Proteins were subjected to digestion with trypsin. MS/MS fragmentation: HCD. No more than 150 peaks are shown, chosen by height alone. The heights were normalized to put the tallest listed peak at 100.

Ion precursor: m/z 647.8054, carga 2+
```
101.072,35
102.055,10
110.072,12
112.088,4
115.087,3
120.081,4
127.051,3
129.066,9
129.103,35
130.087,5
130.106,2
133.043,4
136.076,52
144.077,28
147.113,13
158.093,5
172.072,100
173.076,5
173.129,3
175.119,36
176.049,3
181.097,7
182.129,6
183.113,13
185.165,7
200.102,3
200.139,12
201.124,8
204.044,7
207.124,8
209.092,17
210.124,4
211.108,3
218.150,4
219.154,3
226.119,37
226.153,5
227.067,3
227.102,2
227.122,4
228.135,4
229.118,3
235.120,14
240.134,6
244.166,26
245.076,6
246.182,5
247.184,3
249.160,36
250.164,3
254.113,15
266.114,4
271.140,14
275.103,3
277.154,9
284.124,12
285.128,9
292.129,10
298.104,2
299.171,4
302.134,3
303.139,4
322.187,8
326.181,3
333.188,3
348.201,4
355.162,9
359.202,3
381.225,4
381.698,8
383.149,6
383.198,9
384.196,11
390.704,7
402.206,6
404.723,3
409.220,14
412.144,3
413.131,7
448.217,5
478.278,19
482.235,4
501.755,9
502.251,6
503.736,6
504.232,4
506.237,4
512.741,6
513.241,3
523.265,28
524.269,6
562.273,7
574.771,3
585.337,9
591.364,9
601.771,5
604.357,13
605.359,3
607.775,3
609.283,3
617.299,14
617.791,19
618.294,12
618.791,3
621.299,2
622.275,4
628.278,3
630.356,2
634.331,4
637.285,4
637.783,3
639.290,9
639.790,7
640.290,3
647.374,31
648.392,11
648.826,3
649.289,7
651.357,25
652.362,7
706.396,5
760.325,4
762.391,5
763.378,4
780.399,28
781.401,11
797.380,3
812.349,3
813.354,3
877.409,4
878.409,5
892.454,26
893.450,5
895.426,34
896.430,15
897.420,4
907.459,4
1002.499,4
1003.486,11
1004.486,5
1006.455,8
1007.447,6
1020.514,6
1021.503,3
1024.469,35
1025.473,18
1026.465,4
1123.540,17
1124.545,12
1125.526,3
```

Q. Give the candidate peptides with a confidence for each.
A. (+43.01)-QVEDEKNSFR
Estimated confidence: 99%

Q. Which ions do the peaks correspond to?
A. {"175.119": "y1", "322.187": "y2", "409.220": "y3", "523.265": "y4", "651.357": "y5", "326.181": "y5^2", "780.399": "y6", "390.704": "y6^2", "895.426": "y7", "448.217": "y7^2", "1024.469": "y8", "512.741": "y8^2", "1123.540": "y9", "562.273": "y9^2", "172.072": "b1", "271.140": "b2", "158.093": "y1-NH3", "506.237": "y4-NH3", "634.331": "y5-NH3", "762.391": "y6-H2O", "763.378": "y6-NH3", "381.698": "y6-H2O^2", "877.409": "y7-H2O", "878.409": "y7-NH3", "1006.455": "y8-H2O", "503.736": "y8-H2O^2", "254.113": "b2-NH3", "144.077": "a1", "639.290": "p-NH3^2", "201.124": "int. VE-CO", "211.108": "int. VE-H2O", "227.067": "int. ED-H2O", "229.118": "int. VE", "245.076": "int. ED", "101.072": "immonium Q", "102.055": "immonium E", "112.088": "immonium R-NH3", "120.081": "immonium F", "173.076": "b1+i", "513.241": "y8^2+i", "524.269": "y4+i", "639.790": "p-NH3^2+i", "640.290": "p-NH3^2+2i", "652.362": "y5+i", "781.401": "y6+i", "896.430": "y7+i", "1025.473": "y8+i", "1124.545": "y9+i"}

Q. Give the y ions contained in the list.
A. y1, y2, y3, y4, y5, y6, y7, y8 and y9.

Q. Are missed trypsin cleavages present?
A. The enzyme failed to cut after K6, giving a count of 1.

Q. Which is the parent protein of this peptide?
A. Myosin-9 (MYH9, P35579), residues 1333 to 1342.

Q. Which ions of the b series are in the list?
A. b1 and b2.